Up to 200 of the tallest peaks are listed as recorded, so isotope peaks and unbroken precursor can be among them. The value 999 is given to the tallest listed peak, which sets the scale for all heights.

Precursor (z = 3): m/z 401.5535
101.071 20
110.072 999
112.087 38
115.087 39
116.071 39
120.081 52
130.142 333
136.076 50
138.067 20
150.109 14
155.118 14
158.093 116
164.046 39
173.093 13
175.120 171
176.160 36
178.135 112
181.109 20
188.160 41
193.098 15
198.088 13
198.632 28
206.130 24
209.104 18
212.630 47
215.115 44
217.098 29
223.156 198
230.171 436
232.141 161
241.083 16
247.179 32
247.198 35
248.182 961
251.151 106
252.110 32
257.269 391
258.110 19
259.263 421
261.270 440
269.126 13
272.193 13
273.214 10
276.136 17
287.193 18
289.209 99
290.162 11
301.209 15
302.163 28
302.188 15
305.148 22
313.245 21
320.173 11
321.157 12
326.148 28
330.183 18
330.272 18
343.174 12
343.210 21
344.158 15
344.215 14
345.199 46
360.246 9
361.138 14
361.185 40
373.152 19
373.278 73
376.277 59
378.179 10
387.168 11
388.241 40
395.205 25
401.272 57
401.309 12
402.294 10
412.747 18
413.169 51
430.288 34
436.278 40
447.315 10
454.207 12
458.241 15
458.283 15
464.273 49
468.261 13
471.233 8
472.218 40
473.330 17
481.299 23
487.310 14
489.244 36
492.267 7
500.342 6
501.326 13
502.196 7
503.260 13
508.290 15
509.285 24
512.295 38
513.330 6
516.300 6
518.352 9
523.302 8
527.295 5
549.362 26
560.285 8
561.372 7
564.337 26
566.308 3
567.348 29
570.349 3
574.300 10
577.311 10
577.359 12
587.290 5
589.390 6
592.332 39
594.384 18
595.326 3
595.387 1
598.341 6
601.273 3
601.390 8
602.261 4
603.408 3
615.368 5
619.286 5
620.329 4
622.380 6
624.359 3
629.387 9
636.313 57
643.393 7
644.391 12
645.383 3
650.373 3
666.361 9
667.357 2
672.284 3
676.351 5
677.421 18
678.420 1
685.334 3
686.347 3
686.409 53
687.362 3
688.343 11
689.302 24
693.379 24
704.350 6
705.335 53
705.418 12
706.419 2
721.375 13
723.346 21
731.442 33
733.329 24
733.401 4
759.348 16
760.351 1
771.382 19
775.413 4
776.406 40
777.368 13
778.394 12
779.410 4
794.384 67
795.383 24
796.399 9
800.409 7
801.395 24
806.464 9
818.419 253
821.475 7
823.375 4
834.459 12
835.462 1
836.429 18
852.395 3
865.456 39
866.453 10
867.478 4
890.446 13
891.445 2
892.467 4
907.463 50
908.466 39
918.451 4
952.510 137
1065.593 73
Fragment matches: 175.120: y1 +R, 232.141: y2 +G, 361.185: y3 +E, 489.244: y4 +Q, 636.313: y5 +F, 723.346: y6 +S, 836.429: y7 +L, 567.348: b3 +(tmt)-HLS, 158.093: y1-NH3, 215.115: y2-NH3, 343.174: y3-H2O, 344.158: y3-NH3, 471.233: y4-H2O, 472.218: y4-NH3, 619.286: y5-NH3, 705.335: y6-H2O, 818.419: y7-H2O, 101.071: Q immonium, 110.072: H immonium, 112.087: R-NH3 immonium, 120.081: F immonium, 230.171: whole tag, 130.142: tag reporter
ID: (tmt)-HLSFQEGR
Certainty: near certain, 99%
Could also be: nothing close
Modifications: a TMT 6/10/11-plex tag on the N-terminus
Formula: C50[13C]4H84N15[15N]O15
Precursor mass error: -1.7 ppm
Bonds covered: 7 of 7
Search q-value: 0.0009
Protein: Rqc2 homolog RqcH (rqcH, O34693)
Residues: 184-191
Species: Bacillus subtilis
Residues whose order the peaks leave open: none

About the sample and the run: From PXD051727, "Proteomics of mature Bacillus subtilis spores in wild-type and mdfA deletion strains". The analysed material came from Bacillus subtilis PY79. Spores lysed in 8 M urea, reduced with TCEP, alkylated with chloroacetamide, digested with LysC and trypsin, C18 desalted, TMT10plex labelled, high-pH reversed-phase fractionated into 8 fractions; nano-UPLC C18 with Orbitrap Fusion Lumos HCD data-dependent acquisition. The peptides result from digestion with trypsin.